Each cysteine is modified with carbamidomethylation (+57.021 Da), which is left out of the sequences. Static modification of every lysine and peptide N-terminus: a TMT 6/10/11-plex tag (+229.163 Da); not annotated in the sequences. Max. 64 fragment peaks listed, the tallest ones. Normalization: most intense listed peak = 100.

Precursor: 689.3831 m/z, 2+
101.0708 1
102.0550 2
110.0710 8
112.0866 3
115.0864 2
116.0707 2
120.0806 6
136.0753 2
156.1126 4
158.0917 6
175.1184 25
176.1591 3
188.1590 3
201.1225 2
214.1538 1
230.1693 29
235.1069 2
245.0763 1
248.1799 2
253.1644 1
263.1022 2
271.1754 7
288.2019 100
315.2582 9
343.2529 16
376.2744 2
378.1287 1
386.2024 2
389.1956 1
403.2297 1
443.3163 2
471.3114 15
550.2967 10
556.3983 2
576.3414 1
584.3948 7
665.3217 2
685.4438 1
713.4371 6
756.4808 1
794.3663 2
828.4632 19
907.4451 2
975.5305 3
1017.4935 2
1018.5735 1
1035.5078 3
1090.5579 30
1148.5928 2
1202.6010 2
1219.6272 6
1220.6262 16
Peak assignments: {"175.1184": "y1 +R", "288.2019": "y2 +L", "403.2297": "y3 +D", "550.2967": "y4 +F", "665.3217": "y5 +D", "794.3663": "y6 +E", "907.4451": "y7 +I", "1035.5078": "y8 +Q", "343.2529": "b1 +I", "471.3114": "b2 +Q", "584.3948": "b3 +I", "713.4371": "b4 +E", "828.4632": "b5 +D", "975.5305": "b6 +F", "1090.5579": "b7 +D", "158.0917": "y1-17", "271.1754": "y2-17", "386.2024": "y3-17", "1017.4935": "y8-18", "315.2582": "a1", "443.3163": "a2", "556.3983": "a3", "685.4438": "a4", "235.1069": "internal DF-28", "245.0763": "internal ED", "263.1022": "internal DF", "378.1287": "internal DFD", "101.0708": "imm. Q", "102.0550": "imm. E", "112.0866": "imm. R-17", "120.0806": "imm. F", "230.1693": "tag ion"}
Best hit: IQIEDFDLR
Est. probability: 0.99
Modified residues: only the fixed ones; Formula: C59[13C]4H101N14[15N]O19; Calculated monoisotopic mass: 1376.7503 Da; Precursor error: +1.0 ppm; Explained intensity: 84%; Bonds covered: 8 of 8; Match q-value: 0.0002; Precursor neutral mass: 1376.752 Da; Order not fixed by the main ion series: none

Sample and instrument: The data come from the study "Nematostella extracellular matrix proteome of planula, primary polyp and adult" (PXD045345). The biological source of the sample is Nematostella vectensis. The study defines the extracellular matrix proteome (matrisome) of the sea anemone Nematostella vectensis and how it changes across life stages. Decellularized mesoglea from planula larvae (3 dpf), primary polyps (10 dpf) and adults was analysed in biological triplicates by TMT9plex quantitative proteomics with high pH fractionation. Experimental condition: material: decellularized mesoglea (extracellular matrix). Proteolytic enzyme: trypsin. MS instrument: Q Exactive.